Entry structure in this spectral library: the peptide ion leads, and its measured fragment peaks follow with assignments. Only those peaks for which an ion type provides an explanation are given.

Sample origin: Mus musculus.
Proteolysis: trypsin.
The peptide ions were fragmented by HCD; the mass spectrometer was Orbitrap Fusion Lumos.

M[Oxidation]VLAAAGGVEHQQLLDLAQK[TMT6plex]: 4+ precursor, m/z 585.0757
```text
157.134/5 <internal LA-CO>
183.113/5 <b2-CH4SO>
185.128/7 <internal LA>
201.124/7 <internal VE-CO>
219.116/63 <a2>
229.118/8 <internal VE>
230.170/20 <intact tag>
244.158/12 <y2-NH3^2+>
247.111/40 <b2>
266.125/5 <internal HQ>
296.197/12 <b3-CH4SO>
360.196/45 <b3>
367.234/5 <b4-CH4SO>
376.276/86 <y1>
394.184/4 <internal HQQ>
431.233/12 <b4>
438.272/4 <b5-CH4SO>
474.275/4 <a5>
486.324/8 <y2-H2O>
487.308/38 <y2-NH3>
502.270/9 <b5>
504.335/100 <y2>
523.226/4 <internal EHQQ>
558.345/9 <y3-NH3>
573.307/4 <b6>
575.372/53 <y3>
688.456/9 <y4>
803.483/11 <y5>
```
Probability: 99%

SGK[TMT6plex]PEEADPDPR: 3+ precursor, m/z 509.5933
```text
145.061/2 <b2>
158.092/1 <y1-NH3>
175.119/11 <y1>
199.108/9 <internal PE-CO>
213.087/5 <internal DP>
227.102/12 <internal PE>
230.170/31 <intact tag>
254.161/3 <y2-H2O>
255.145/5 <y2-NH3>
272.172/100 <y2>
312.119/1 <internal EEA-H2O>
328.114/1 <internal DPD>
330.130/1 <internal EEA>
356.145/7 <internal PEE>
364.711/1 <b5^2+>
415.287/4 <internal GK[TMT6plex]>
427.182/4 <internal PEEA>
429.232/1 <b6^2+>
455.319/1 <internal K[TMT6plex]P>
474.324/17 <a3>
484.251/8 <y4>
484.307/1 <b3-H2O>
502.319/38 <b3>
542.209/8 <internal PEEAD>
670.315/2 <y6>
728.413/2 <b5>
799.357/4 <y7>
829.463/1 <a6>
857.456/1 <b6>
928.401/3 <y8>
1043.517/3 <b8>
```
Probability: 99%

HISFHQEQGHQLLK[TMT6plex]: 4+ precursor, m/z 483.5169
```text
120.081/8 <imm. F>
167.093/15 <internal GH-CO>
195.088/7 <internal GH>
223.155/64 <a2>
230.170/26 <intact tag>
251.150/42 <b2>
266.125/12 <internal HQ>
285.135/4 <internal FH>
320.172/14 <b3-H2O>
323.146/7 <internal QGH>
338.182/10 <b3>
354.156/6 <internal SFH-H2O>
372.167/10 <internal SFH>
375.688/7 <b6^2+>
376.276/92 <y1>
440.209/4 <b7^2+>
457.256/8 <a4>
467.240/14 <b4-H2O>
485.251/15 <b4>
489.360/100 <y2>
500.225/6 <internal SFHQ>
504.238/4 <b8^2+>
532.749/6 <b9^2+>
533.250/7 <b9^2+ M+1>
594.314/8 <a5>
602.444/50 <y3>
622.309/14 <b5>
713.475/19 <y4-NH3>
730.501/16 <y4>
1064.489/10 <b9>
```
Probability: 99%

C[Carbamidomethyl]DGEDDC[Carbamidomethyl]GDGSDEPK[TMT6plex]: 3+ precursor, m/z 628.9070
```text
133.043/9 <a1>
145.060/3 <internal GS>
173.055/3 <internal DG>
185.055/10 <internal SD-H2O>
203.066/6 <internal SD>
230.170/13 <intact tag>
237.167/20 <y2^2+>
245.077/6 <internal ED>
276.065/11 <b2>
333.086/11 <b3>
359.248/4 <y1-NH3>
376.276/45 <y1>
462.129/9 <b4>
473.328/100 <y2>
559.144/7 <b5-H2O>
577.157/7 <b5>
584.360/11 <y3-H2O>
602.373/5 <y3>
692.183/6 <b6>
717.398/10 <y4>
```
Probability: 99%

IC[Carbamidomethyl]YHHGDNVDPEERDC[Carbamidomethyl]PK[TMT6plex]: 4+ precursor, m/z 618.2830
```text
230.170/5 <intact tag>
246.127/3 <a2>
274.122/5 <b2>
301.129/4 <internal YH>
310.114/2 <internal HGD>
376.275/4 <y1>
420.547/3 <y8^3+>
424.157/4 <internal HGDN>
452.747/5 <y5^2+>
461.160/8 <internal C[Carbamidomethyl]YH>
473.328/11 <y2>
499.201/4 <b8^2+>
517.269/18 <y6^2+>
581.790/8 <y7^2+>
598.220/3 <internal C[Carbamidomethyl]YHH>
621.805/5 <y8-NH3^2+>
627.273/4 <internal PEERD>
630.316/100 <y8^2+>
632.962/5 <y14^3+>
633.359/9 <y3>
687.830/8 <y9^2+>
711.304/2 <b5>
748.386/5 <y4>
775.312/3 <b13-NH3^2+>
794.385/4 <y11^2+>
880.410/12 <y13^2+>
880.911/15 <y13^2+ M+1>
948.939/7 <y14^2+>
949.440/9 <y14^2+ M+1>
997.394/5 <b8>
1016.502/2 <y6-NH3>
1259.625/4 <y8>
```
Probability: 99%

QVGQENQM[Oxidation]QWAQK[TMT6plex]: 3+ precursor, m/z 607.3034
```text
159.092/47 <imm. W>
186.087/11 <internal GQ>
200.139/20 <a2>
210.124/5 <b2-H2O>
211.108/7 <b2-NH3>
228.134/6 <b2>
230.170/21 <intact tag>
243.109/4 <internal NQ>
244.157/4 <y2-NH3^2+>
276.101/8 <internal QM[Oxidation]>
285.156/10 <b3>
315.130/3 <internal GQE>
376.276/59 <y1>
390.145/3 <internal NQM[Oxidation]>
395.204/6 <b4-H2O>
396.188/6 <b4-NH3>
413.215/3 <b4>
486.324/6 <y2-H2O>
487.308/22 <y2-NH3>
504.335/69 <y2>
524.247/6 <b5-H2O>
525.230/5 <b5-NH3>
542.257/3 <b5>
558.345/5 <y3-NH3>
575.372/100 <y3>
638.289/6 <b6-H2O>
639.276/3 <b6-NH3>
656.301/3 <b6>
744.424/3 <y4-NH3>
761.450/30 <y4>
766.348/7 <b7-H2O>
767.337/9 <b7-NH3>
784.359/4 <b7>
872.483/8 <y5-NH3>
873.485/9 <y5-NH3 M+1>
889.508/6 <y5>
```
Probability: 99%